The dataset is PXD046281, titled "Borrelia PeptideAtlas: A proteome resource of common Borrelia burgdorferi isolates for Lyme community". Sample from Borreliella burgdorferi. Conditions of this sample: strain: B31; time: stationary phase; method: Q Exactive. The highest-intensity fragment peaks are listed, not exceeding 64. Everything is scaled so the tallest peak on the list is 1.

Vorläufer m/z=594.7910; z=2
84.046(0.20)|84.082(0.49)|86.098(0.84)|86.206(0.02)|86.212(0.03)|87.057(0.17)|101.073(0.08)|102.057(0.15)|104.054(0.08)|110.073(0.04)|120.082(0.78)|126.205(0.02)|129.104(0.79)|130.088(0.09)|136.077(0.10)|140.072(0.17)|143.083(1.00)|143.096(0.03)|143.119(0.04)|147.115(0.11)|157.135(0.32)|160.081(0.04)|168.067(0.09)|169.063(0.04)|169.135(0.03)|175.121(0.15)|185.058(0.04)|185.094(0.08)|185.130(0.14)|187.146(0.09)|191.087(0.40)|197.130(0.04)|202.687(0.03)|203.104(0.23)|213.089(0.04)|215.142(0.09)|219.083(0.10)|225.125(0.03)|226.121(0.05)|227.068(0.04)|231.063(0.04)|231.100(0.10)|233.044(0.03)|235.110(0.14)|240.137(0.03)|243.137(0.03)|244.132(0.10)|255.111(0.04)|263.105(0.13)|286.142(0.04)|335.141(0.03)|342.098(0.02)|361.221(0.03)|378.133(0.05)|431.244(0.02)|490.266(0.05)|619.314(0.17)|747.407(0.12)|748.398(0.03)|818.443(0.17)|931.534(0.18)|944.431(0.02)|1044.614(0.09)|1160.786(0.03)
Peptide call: TLFQEKNT[Phospho]K
Reliability: 0.80
Runners-up: T[Phospho]LFQEKNTK (0.20)
Precursor neutral mass: 1187.567 Da
Annotation (first sequence): 84.046 imm. E-18; 84.082 imm. K-17; 86.098 imm. L/I; 87.057 imm. N; 101.073 imm. Q; 102.057 imm. E; 120.082 imm. F; 129.104 y1-18; 130.088 y1-17; 147.115 y1; 187.146 a2; 197.130 b2-18; 215.142 b2; 431.244 b7^2+; 490.266 b4; 619.314 b5; 747.407 b6; 748.398 b6 isotope